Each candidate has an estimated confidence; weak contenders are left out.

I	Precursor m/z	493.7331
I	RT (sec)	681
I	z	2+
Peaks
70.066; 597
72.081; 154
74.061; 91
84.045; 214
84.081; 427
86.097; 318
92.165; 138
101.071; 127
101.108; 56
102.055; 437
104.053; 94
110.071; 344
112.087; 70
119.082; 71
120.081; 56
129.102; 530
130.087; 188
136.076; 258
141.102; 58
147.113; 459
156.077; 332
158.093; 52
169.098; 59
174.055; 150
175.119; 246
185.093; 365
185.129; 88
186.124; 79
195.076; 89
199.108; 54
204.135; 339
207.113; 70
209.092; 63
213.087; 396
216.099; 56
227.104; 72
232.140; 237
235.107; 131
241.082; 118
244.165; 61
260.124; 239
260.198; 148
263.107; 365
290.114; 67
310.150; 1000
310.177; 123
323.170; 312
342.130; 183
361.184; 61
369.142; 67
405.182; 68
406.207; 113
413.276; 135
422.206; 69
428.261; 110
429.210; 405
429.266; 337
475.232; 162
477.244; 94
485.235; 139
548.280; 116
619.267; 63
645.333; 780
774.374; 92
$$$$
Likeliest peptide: DPEPAAGSSR
Conf.: very strong
Chemical formula: C39H63N13O17
Monoisotopic mass: 985.4465 Da
Error: +5.2 ppm
Intensity explained: 32%
Bonds covered: 6 of 9
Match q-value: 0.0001
Protein's organism: Mus musculus
Stretches of unproven order: D1-P2, G7-S9
Annotation: [(175.119, "y1 +R"), (406.207, "y4 +GSS"), (477.244, "y5 +A"), (548.280, "y6 +A"), (645.333, "y7 +P"), (323.170, "y7²⁺"), (774.374, "y8 +E"), (213.087, "b2 +DP"), (342.130, "b3 +E"), (158.093, "y1-NH3"), (195.076, "b2-H2O"), (185.093, "a2"), (216.099, "internal-AGS"), (70.066, "immonium P"), (84.045, "immonium E-H2O"), (102.055, "immonium E"), (112.087, "immonium R-NH3")]

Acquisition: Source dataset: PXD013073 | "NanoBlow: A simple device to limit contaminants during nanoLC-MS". The sample originates from Mus musculus. The sample: material: brain tryptic digest; dose: 100 ng peptide injected. The protease here was trypsin. Recorded with HCD fragmentation (instrument: Q Exactive).